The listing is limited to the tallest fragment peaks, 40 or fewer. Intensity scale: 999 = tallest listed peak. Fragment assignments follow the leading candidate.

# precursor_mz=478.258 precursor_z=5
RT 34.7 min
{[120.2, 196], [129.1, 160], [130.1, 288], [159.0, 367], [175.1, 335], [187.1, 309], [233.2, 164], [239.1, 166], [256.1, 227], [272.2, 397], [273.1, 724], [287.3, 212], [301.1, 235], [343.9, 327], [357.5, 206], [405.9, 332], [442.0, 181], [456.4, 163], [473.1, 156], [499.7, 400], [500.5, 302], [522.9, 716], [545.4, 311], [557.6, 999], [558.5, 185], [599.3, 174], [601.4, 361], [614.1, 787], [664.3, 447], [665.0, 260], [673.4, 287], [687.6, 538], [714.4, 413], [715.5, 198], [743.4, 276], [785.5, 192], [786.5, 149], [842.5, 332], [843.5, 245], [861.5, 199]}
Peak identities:
- 175.1: y1
- 545.4: y4
- 673.4: y5
- 405.9: y6^2
- 456.4: y7^2
- 557.6: y9^2
- 614.1: y10^2
- 687.6: y11^2
- 664.3: y16^3
- 301.1: b2
- 273.1: a2
- 120.2: imm. F
- 159.0: imm. W
Hits:
1. NWPSRPYLFLDSTHKELKR (very strong)
Mods: none
Elemental formula: C110H167N31O29
Matched intensity: 44%
Bond coverage: 10 of 18
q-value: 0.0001
Protein: Unconventional myosin-Ib (Myo1b, P46735)
Stretches of unproven order: N1-W2, S4-L8, D11-S12, E16-K18

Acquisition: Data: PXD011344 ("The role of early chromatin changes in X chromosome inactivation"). The sample was obtained from Mus musculus. Experimental condition: strain: TX1072 female embryonic stem cell line or derived clone; material: embryonic stem cell nuclear extract; extract: anti-FLAG immunoprecipitation, on-bead digest. The protein sample was treated with trypsin for digestion. Acquisition details: instrument Orbitrap Fusion, fragmentation HCD. Low-resolution MS/MS; allow 0.5 m/z on fragment masses.